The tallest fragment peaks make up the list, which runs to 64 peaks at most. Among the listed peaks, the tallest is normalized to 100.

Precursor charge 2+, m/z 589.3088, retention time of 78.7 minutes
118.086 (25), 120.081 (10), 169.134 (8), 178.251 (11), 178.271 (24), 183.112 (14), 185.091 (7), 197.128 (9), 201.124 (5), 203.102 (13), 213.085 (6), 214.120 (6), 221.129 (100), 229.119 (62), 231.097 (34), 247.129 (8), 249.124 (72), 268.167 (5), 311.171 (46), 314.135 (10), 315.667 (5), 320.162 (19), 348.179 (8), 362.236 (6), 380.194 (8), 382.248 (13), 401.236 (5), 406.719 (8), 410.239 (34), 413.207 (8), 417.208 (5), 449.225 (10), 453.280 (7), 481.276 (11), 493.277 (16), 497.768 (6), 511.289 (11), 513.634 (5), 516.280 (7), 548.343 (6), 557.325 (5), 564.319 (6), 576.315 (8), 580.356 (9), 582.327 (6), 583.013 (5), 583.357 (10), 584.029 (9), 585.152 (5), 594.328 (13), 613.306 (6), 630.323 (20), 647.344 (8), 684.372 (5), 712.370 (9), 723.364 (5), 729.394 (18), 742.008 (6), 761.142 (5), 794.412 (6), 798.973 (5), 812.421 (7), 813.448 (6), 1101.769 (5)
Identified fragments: 118.09 [y1 +V], 247.13 [y2 +E], 348.18 [y3 +T], 449.23 [y4 +T], 249.12 [b2 +TF], 320.16 [b3 +A], 417.21 [b4 +P], 516.28 [b5 +V], 630.32 [b6 +N], 729.39 [b7 +V], 229.12 [y2-18], 613.31 [b6-17], 712.37 [b7-17], 812.42 [b8-18], 221.13 [a2], 169.13 [int. PV-28], 183.11 [int. VT-18], 185.09 [int. TT-18], 197.13 [int. PV], 201.12 [int. VT], 203.10 [int. TT], 213.09 [int. TE-18], 214.12 [int. VN], 231.10 [int. TE], 268.17 [int. APV], 311.17 [int. PVN], 410.24 [int. PVNV], 511.29 [int. PVNVT], 120.08 [Imm-F]
Matches:
1. TFAPVNVTTEV	0.99
Modified residues: none
Calculated monoisotopic mass: 1176.6027 Da
Cleavages seen: 9 of 10

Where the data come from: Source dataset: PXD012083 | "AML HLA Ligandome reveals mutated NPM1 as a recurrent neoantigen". The sample was sourced from Homo sapiens. Experimental condition: clinical group: acute myeloid leukemia; extract: HLA-bound peptides (immunoprecipitation). Data were acquired on peptides that had not been treated with a protease. Fragmentation method: HCD.